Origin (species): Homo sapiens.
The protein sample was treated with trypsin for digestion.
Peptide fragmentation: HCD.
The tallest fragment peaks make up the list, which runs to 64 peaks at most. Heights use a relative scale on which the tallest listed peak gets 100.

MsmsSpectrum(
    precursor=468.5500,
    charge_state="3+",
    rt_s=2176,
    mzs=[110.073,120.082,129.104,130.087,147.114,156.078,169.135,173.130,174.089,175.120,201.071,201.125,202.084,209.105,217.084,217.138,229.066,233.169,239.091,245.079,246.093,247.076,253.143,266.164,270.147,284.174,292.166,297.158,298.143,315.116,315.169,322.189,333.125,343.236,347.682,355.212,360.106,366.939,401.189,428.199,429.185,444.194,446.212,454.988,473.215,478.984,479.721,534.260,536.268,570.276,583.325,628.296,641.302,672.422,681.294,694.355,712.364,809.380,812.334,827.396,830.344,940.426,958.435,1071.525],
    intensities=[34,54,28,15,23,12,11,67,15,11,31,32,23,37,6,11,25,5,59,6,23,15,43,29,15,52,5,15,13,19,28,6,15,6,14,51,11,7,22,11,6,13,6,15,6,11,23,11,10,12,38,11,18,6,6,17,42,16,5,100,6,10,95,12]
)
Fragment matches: 147.11 [y1+] | 284.17 [y2+] | 355.21 [y3+] | 583.33 [y5+] | 292.17 [y5++] | 712.36 [y6+] | 827.40 [y7+] | 958.44 [y8+] | 479.72 [y8++] | 1071.53 [y9+] | 536.27 [y9++] | 246.09 [b2+] | 333.13 [b3+] | 446.21 [b4+] | 129.10 [y1-H2O+] | 130.09 [y1-NH3+] | 266.16 [y2-H2O+] | 694.36 [y6-H2O+] | 347.68 [y6-H2O++] | 809.38 [y7-H2O+] | 940.43 [y8-H2O+] | 628.30 [y11-NH3++] | 229.07 [b2-NH3+] | 315.12 [b3-H2O+] | 428.20 [b4-H2O+] | 429.19 [b4-NH3+] | 173.13 [SL-CO internal] | 174.09 [NS-CO internal] | 201.13 [SL internal] | 202.08 [NS internal] | 209.11 [AH internal] | 217.08 [DE-CO internal] | 245.08 [DE internal] | 247.08 [MD internal] | 297.16 [NSL-H2O internal] | 315.17 [NSL internal] | 322.19 [IAH internal] | 360.11 [DED internal] | 110.07 [imm. H]
Proposed sequence: MNSLMDEDIAHK (prob. 0.99)
Modified residues: none | Calculated monoisotopic mass: 1402.6221 Da | Precursor error: +4.3 ppm | Matched intensity: 71% | Protein match: Glutamate receptor ionotropic, delta-1 (GRID1, Q9ULK0) | Neutral mass: 1402.628 Da